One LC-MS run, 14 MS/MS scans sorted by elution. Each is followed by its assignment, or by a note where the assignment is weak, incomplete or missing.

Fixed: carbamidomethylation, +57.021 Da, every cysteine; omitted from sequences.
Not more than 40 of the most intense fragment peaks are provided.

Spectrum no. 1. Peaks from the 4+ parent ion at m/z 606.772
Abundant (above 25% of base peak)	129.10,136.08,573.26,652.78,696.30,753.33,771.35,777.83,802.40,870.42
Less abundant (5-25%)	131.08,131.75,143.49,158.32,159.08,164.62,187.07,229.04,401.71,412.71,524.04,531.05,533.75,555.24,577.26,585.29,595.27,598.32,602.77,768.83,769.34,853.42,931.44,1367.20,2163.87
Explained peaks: 577.26 = y5 | 802.40 = y7 | 401.71 = y7(2+) | 931.44 = y8 | 595.27 = y10(2+) | 652.78 = y11(2+) | 696.30 = y12(2+) | 777.83 = y13(2+) | 573.26 = b5 | 771.35 = b7 | 870.42 = b8 | 768.83 = y13-H2O(2+) | 555.24 = b5-H2O | 753.33 = b7-H2O | 159.08 = internal-SA | 187.07 = internal-EG | 136.08 = immonium Y
Top hit: KEGEEPTVYSDEEEPKDESAR
P(correct): 90%
Source protein: Membrane-associated progesterone receptor component 1 (PGRMC1, O00264)
Protein positions: 172-192
Precursor neutral mass: 2423.059 Da

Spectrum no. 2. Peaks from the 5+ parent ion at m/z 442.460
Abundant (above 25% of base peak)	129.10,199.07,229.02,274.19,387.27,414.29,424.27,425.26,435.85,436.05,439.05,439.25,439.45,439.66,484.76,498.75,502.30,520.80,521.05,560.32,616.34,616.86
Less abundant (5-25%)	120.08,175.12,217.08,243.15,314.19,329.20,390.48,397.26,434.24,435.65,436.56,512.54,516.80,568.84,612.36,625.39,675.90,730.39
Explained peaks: 175.12 = y1 | 274.19 = y2 | 387.27 = y3 | 502.30 = y4 | 616.34 = y5 | 730.39 = y6 | 568.84 = b11(2+) | 675.90 = b13(2+) | 120.08 = b2-H2O(2+) | 560.32 = b11-NH3(2+) | 616.86 = b12-NH3(2+) | 439.05 = precursor-NH3(5+) | 439.25 = precursor-NH3(5+) M+1 | 439.45 = precursor-NH3(5+) M+2 | 439.66 = precursor-NH3(5+) M+3
Top hit: KQGPRTRVAAAITKNNDLVR
P(correct): 99%
Source protein: Tropomodulin-2 (TMOD2, Q9NZR1)
Protein positions: 323-342
Precursor neutral mass: 2207.264 Da

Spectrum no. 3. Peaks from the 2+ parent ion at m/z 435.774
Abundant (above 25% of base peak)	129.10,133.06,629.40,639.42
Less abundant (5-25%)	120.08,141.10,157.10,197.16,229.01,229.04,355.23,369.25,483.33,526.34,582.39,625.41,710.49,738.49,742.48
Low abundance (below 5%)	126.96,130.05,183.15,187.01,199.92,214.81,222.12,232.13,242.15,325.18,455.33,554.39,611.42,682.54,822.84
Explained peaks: 133.06 = y1 | 232.13 = y2 | 483.33 = b4 | 582.39 = b5 | 639.42 = b6 | 738.49 = b7 | 611.42 = a6 | 710.49 = a7 | 129.10 = internal-VG-CO | 157.10 = internal-VG | 242.15 = internal-QL | 355.23 = internal-QLI | 369.25 = internal-IVGV
Top hit: KQLIVGVN
P(correct): 99%
Precursor neutral mass: 869.533 Da

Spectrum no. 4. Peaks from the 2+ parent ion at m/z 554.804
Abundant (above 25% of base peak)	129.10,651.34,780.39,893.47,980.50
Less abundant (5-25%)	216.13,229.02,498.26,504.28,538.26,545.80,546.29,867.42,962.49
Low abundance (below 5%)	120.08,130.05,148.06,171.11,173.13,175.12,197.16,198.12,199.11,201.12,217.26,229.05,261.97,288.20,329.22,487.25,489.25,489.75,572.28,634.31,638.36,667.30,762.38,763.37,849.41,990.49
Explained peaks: 288.20 = y2 | 504.28 = y4 | 651.34 = y5 | 780.39 = y6 | 893.47 = y7 | 980.50 = y8 | 216.13 = b2 | 329.22 = b3 | 489.25 = b8(2+) | 487.25 = y4-NH3 | 762.38 = y6-H2O | 962.49 = y8-H2O | 198.12 = b2-H2O | 199.11 = b2-NH3 | 545.80 = precursor-H2O(2+) | 546.29 = precursor-NH3(2+) | 173.13 = internal-SL-CO | 201.12 = internal-SL | 120.08 = immonium F | 489.75 = b8(2+) M+1
Top hit: KSLEFSERL
P(correct): 99%
Source protein: cAMP-dependent protein kinase type II-beta regulatory subunit (PRKAR2B, P31323)
Protein positions: 278-286
Precursor neutral mass: 1107.593 Da

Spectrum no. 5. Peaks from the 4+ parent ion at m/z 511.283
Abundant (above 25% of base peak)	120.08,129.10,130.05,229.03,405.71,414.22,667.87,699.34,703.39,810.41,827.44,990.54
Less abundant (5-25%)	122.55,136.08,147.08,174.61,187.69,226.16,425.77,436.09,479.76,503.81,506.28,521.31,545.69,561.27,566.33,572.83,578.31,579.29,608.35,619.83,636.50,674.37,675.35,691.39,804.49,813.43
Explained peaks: 147.08 = y1 | 578.31 = y4 | 691.39 = y5 | 990.54 = y8 | 608.35 = y10(2+) | 827.44 = b7 | 414.22 = b7(2+) | 619.83 = b11(2+) | 130.05 = y1-NH3 | 561.27 = y4-NH3 | 674.37 = y5-NH3 | 810.41 = b7-NH3 | 405.71 = b7-NH3(2+) | 226.16 = internal-PK | 120.08 = immonium F
Top hit: KARINEDPKDALLRQFQ
P(correct): 90%
Source protein: Kinesin-like protein KIF3A (KIF3A, Q9Y496)
Protein positions: 348-364
Precursor neutral mass: 2041.103 Da

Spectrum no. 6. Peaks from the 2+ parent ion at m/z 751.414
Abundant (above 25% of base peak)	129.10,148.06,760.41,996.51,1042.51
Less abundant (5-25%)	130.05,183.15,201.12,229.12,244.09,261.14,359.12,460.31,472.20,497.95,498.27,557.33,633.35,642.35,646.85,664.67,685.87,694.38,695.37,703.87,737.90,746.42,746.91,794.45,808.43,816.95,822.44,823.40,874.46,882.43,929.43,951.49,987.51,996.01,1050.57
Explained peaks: 460.31 = y4 | 929.43 = b9 | 1042.51 = b10 | 642.35 = b12(2+) | 685.87 = b13(2+) | 201.12 = y2-H2O | 633.35 = b12-H2O(2+)
Top hit: KVGENADSQIKLSI
P(correct): 90%
Source protein: Histone H1.0 (H1-0, P07305)
Protein positions: 59-72
Precursor neutral mass: 1500.813 Da

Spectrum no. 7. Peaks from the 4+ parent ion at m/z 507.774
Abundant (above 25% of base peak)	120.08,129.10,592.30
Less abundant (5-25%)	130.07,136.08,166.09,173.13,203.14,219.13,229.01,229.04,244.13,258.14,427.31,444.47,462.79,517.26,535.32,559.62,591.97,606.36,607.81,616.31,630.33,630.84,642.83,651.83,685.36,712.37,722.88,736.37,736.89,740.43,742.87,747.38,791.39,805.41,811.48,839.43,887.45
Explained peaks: 535.32 = y4 | 606.36 = y5 | 685.36 = y11(2+) | 742.87 = y12(2+) | 129.10 = b2(2+) | 630.33 = b11(2+) | 747.38 = b13(2+) | 258.14 = y2-NH3 | 120.08 = immonium F | 136.08 = immonium Y
Top hit: KKSVTDSIRDEYAFLQK
P(correct): 90%
Source protein: Dynamin-1-like protein (DNM1L, O00429)
Protein positions: 255-271
Precursor neutral mass: 2027.067 Da

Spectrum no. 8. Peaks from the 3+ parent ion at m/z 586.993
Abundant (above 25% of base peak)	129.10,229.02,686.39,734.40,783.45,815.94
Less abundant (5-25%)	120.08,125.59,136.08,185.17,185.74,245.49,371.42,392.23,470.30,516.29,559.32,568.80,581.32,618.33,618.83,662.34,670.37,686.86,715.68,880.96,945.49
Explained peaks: 516.29 = y4 | 686.39 = y6 | 783.45 = y7 | 392.23 = y7(2+) | 670.37 = y12(2+) | 734.40 = y13(2+) | 815.94 = y14(2+) | 581.32 = precursor-NH3(3+) | 136.08 = immonium Y
Top hit: KYQDRLATPGLMIRP
P(correct): 90%
Source protein: Sodium/potassium-transporting ATPase subunit beta-2 (ATP1B2, P14415)
Protein positions: 72-86
Precursor neutral mass: 1757.957 Da

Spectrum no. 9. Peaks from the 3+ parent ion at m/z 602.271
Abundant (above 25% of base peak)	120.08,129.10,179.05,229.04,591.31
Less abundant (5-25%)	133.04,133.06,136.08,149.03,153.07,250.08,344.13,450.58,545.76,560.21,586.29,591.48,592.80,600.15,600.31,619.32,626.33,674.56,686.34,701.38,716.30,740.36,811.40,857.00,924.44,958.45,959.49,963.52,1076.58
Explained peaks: 344.13 = y3 | 560.21 = y5 | 716.30 = y7 | 740.36 = b7 | 811.40 = b8 | 958.45 = b9 | 120.08 = immonium F
Top hit: KAPQEADAFMGVESGHM
P(correct): 90%
Source protein: Microtubule-associated protein 2 (MAP2, P11137)
Protein positions: 1083-1099
Precursor neutral mass: 1803.791 Da

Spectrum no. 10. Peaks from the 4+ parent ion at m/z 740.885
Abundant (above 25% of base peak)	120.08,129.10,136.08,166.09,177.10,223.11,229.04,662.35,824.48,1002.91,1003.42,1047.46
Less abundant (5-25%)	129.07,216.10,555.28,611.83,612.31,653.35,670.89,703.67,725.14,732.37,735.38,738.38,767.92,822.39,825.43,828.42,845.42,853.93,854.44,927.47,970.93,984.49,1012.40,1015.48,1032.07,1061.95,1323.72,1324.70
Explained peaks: 166.09 = y1 | 223.11 = y2 | 555.28 = b10(2+) | 611.83 = b11(2+) | 662.35 = b12(2+) | 825.43 = b15(2+) | 853.93 = b16(2+) | 927.47 = b17(2+) | 984.49 = b18(2+) | 120.08 = b2-H2O(2+) | 653.35 = b12-H2O(2+) | 845.42 = b16-NH3(2+)
Top hit: KQLASEDISHITPTQGFNIKSVQSQGF
P(correct): 90%
Source protein: ADP-ribosylation factor-like protein 3 (ARL3, P36405)
Protein positions: 35-61
Precursor neutral mass: 2959.511 Da

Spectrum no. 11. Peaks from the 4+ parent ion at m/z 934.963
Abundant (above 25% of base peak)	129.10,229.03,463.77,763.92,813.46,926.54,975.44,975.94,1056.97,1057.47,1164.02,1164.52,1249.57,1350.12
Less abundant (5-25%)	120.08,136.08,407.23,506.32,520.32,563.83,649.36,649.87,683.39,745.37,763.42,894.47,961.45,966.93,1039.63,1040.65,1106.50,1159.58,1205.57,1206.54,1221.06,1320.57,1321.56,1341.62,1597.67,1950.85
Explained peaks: 961.45 = y8 | 1320.57 = y11 | 975.44 = y16(2+) | 1056.97 = y17(2+) | 1106.50 = y18(2+) | 1164.02 = y19(2+) | 813.46 = b7 | 407.23 = b7(2+) | 926.54 = b8 | 463.77 = b8(2+) | 1039.63 = b9 | 520.32 = b9(2+) | 563.83 = b10(2+) | 649.36 = b12(2+) | 763.42 = b14(2+) | 966.93 = y16-NH3(2+) | 120.08 = b2-H2O(2+) | 136.08 = immonium Y | 649.87 = b12(2+) M+1 | 763.92 = b14(2+) M+1 | 975.94 = y16(2+) M+1 | 1057.47 = y17(2+) M+1 | 1164.52 = y19(2+) M+1 | 1321.56 = y11 M+1
Top hit: KQRITADLLSNGIDVYPQKEFDEDSEDRLVNE
P(correct): 90%
Source protein: Septin-9 (SEPTIN9, Q9UHD8)
Protein positions: 458-489
Precursor neutral mass: 3735.823 Da

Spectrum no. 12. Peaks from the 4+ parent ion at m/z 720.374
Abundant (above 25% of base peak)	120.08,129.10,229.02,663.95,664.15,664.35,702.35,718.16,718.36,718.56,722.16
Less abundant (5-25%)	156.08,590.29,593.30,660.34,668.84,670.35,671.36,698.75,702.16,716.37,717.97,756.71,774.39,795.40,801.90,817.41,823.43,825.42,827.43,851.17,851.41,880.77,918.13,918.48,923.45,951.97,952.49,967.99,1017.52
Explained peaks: 156.08 = y1 | 670.35 = y6 | 817.41 = y7 | 593.30 = b11(2+) | 120.08 = immonium F
Top hit: KLLFGHSTEGDILELVDGHFDTKIGH
P(correct): 60%
Precursor neutral mass: 2877.467 Da

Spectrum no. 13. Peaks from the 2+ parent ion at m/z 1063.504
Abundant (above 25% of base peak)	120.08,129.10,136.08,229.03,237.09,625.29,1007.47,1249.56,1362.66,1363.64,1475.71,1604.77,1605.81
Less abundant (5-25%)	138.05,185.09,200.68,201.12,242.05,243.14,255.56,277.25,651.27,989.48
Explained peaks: 237.09 = y2 | 651.27 = y6 | 1007.47 = b9 | 1249.56 = b12 | 625.29 = b12(2+) | 1362.66 = b13 | 1475.71 = b14 | 1604.77 = b15 | 989.48 = b9-H2O | 243.14 = internal-EL | 120.08 = immonium F
Top hit: KELGEDSTFGNALIEVGESM
P(correct): 90%
Source protein: Endophilin-A3 (SH3GL3, Q99963)
Protein positions: 102-121
Precursor neutral mass: 2124.993 Da

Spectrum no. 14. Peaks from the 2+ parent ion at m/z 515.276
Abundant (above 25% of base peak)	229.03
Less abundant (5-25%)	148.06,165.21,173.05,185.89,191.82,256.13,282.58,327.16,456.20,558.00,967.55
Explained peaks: 148.06 = y1 | 256.13 = b3 | 327.16 = b4 | 456.20 = b5
Top hit: (+42.01)-AAAAELSLLE
P(correct): 90%
Source protein: Eukaryotic translation elongation factor 1 epsilon-1 (EEF1E1, O43324)
Protein positions: 2-11
Precursor neutral mass: 1028.537 Da

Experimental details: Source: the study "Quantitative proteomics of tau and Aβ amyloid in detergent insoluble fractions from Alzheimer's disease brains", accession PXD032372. Sample: Homo sapiens. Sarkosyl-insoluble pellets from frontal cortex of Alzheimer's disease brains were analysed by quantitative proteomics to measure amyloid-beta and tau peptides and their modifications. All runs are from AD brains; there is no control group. Peptides were generated by digestion with Lys-N. Instrument: Orbitrap Eclipse (fragmentation by HCD).